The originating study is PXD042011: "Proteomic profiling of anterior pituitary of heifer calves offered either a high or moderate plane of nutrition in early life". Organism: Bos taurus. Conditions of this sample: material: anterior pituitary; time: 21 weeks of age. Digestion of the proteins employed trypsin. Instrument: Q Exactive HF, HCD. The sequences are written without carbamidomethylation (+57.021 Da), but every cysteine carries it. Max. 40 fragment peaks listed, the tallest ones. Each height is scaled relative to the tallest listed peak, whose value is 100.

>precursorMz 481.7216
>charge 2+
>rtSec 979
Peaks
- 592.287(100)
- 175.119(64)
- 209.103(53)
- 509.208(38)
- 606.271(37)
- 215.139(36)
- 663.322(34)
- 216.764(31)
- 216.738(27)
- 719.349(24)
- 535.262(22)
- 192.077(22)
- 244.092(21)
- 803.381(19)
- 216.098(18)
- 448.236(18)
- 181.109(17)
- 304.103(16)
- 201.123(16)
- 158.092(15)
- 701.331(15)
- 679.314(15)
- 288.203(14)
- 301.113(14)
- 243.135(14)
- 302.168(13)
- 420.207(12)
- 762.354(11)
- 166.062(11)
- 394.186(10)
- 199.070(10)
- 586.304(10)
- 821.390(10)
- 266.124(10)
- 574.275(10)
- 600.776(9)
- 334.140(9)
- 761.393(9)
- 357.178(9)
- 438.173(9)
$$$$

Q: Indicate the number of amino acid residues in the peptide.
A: Residue count: 8.

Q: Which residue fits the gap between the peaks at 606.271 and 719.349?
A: The residue mass of leucine or isoleucine (L/I) is 113.084, which matches the gap of 113.078.

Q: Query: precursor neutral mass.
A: In daltons, 961.429, from (m/z − 1.00728) × 2.

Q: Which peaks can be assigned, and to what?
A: 175.12 -> y1, 420.21 -> y3, 606.27 -> y5, 719.35 -> y6, 244.09 -> b2, 357.18 -> b3, 158.09 -> y1-NH3, 701.33 -> y6-H2O, 216.10 -> a2

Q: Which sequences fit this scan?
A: NEIADMNR 90%

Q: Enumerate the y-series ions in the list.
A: y1, y3, y5 and y6.

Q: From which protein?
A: Keratin, type II cytoskeletal 7 (KRT7, Q29S21), residues 307 to 314.

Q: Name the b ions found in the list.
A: b2 and b3.